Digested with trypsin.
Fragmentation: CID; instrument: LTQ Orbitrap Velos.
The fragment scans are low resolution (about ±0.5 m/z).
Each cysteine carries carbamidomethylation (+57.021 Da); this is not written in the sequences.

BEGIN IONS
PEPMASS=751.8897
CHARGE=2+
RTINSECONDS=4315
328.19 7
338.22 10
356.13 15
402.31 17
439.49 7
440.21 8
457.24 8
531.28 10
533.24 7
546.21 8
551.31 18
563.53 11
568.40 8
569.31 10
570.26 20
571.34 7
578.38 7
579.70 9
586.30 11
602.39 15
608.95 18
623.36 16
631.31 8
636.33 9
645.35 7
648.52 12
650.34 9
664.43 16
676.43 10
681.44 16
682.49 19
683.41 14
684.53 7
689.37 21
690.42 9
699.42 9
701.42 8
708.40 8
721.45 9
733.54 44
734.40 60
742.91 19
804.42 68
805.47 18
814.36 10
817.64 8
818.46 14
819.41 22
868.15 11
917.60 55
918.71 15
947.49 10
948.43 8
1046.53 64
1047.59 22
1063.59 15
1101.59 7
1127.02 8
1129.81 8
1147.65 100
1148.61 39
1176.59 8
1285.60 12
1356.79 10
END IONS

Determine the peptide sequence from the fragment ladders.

The precursor appears at m/z 751.8897 with charge 2+; its neutral mass is 1501.765 Da.

y series from the C-terminal end, starting value H2O + H+ (19.018):
y 402.31: +383.29 = an open gap
y 531.28: +128.97 = E
y 602.39: +71.11 = A
y 689.37: +86.98 = S
y 804.42: +115.05 = D
y 917.60: +113.18 = L/I
y 1046.53: +128.93 = E
y 1147.65: +101.12 = T
End of the y ladder to MH+: 355.12 = an open gap

b ladder from the N-terminus, baseline proton = 1.007:
b 356.13: +355.12 = an open gap
b 457.24: +101.11 = T
b 586.30: +129.06 = E
b 699.42: +113.12 = L/I
b 814.36: +114.94 = D
b 1101.59: +287.23 = a gap that could be M + R, or T + W
b 1285.60: +184.01 = a gap that could be A + L/I, or P + S
b 1356.79: +71.19 = A
MH+ minus water minus the last b ion: 127.97 = K/Q

Result: <gap 355.12>TELDSAE<gap 184.01>A(K/Q), incomplete where a mass is shown. Leu and Ile weigh the same, so both are written L.

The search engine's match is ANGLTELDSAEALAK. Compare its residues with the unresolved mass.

355.12: ANGL, 355.186 by calculation
184.01: AL, 184.121 by calculation
The peptide's calculated mass is 1501.762 Da.

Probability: 99%
Fragment assignments:
328.19 a4
338.22 b4-H2O
356.13 b4
402.31 y4
440.21 b5-NH3
457.24 b5
531.28 y5
568.40 b6-H2O
569.31 b6-NH3
586.30 b6
602.39 y6
631.31 y12^2
681.44 b7-H2O
689.37 y7
690.42 y7 M+1
699.42 b7
742.91 precursor-H2O^2
804.42 y8
805.47 y8 M+1
814.36 b8
917.60 y9
918.71 y9 M+1
1046.53 y10
1047.59 y10 M+1
1101.59 b11
1147.65 y11
1148.61 y11 M+1
1285.60 b13
1356.79 b14